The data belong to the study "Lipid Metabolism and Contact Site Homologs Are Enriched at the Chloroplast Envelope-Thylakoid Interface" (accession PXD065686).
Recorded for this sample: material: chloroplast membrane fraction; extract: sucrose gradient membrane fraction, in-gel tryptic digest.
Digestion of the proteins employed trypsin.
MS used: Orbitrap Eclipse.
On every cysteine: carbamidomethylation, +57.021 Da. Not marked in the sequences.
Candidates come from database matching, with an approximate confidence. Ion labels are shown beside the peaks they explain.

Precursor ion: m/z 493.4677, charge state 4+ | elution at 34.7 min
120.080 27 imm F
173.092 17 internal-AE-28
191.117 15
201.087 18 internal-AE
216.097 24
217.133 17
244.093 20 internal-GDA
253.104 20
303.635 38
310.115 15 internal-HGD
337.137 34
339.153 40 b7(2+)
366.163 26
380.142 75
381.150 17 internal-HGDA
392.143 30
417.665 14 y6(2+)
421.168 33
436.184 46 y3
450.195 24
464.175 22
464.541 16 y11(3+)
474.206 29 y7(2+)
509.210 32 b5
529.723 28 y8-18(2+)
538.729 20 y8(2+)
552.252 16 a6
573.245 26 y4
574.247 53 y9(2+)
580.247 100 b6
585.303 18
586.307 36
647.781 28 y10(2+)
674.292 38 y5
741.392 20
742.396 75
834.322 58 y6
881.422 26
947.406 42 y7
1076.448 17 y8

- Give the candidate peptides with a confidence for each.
  AQHGDAPFAELCTHCEK
Certainty: secure, 99%

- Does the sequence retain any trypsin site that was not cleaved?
  The peptide contains none.